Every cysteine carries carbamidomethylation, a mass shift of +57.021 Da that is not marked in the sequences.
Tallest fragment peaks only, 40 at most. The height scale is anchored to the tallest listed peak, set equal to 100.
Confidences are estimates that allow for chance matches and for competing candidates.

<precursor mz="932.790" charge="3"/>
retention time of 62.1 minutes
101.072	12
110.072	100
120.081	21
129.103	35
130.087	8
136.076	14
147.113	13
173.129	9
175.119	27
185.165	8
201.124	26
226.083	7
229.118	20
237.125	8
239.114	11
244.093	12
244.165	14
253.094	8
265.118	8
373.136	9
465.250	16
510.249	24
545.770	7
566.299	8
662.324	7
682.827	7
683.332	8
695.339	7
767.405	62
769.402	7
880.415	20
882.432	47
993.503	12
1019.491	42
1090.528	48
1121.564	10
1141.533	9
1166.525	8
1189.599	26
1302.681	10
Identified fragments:
101.072: immonium Q
110.072: immonium H
136.076: immonium Y
175.119: y1
201.124: a2
226.083: int(NE-H2O)
229.118: b2
237.125: int(TY-CO)
239.114: int(HT)
244.093: int(NE)
253.094: int(HD)
265.118: int(TY)
373.136: int(NEE)
465.250: b4
510.249: y9^2
545.770: y10^2
566.299: b5
682.827: b12^2
683.332: b12^2 M+1
695.339: b6
767.405: y7
880.415: b8
882.432: y8
993.503: b9
1019.491: y9
1090.528: y10
1121.564: b10
1189.599: y11
1302.681: y12
Best match: DLVHTEGQLQNEEIVAHDGSATYLR via the M+1 peak
ID confidence: 90%
Mods: none | Elemental formula: C119H187N35O43 | Intensity explained: 82% | Backbone bonds with an ion: 15 of 24 | Species: Homo sapiens

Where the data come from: The sample comes from Homo sapiens. Sample conditions: material: breast tumor biopsy tissue; clinical group: breast adenocarcinoma. Digest: trypsin. Tandem mass spectra were obtained by HCD.